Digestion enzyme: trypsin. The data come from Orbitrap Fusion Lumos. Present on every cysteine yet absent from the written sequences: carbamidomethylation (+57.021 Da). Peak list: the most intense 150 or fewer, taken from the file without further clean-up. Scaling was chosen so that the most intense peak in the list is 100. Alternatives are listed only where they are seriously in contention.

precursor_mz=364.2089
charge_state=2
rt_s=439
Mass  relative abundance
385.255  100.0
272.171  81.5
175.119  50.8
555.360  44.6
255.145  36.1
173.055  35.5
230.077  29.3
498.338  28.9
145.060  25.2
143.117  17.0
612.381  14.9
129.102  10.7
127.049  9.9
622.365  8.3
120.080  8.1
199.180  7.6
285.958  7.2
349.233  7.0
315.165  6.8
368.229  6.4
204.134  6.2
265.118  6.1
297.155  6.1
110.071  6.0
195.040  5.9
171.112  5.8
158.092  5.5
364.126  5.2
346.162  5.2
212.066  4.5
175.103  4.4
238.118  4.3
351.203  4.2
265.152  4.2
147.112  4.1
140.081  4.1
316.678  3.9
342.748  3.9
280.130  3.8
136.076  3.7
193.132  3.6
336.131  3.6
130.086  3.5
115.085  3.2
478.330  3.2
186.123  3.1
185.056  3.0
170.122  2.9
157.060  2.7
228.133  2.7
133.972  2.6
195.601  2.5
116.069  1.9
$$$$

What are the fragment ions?
143.117 (int. GI-CO), 145.060 (a2), 158.092 (y1-NH3), 171.112 (int. GI), 173.055 (b2), 175.119 (y1), 212.066 (b3-H2O), 228.133 (int. GGI), 230.077 (b3), 255.145 (y2-NH3), 272.171 (y2), 368.229 (y3-NH3), 385.255 (y3), 498.338 (y4), 555.360 (y5), 612.381 (y6)

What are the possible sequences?
DGGILPR 99%

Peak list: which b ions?
b2 and b3.

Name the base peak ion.
At m/z 385.255: y3, corresponding to the last 3 residues (LPR), charge 1+.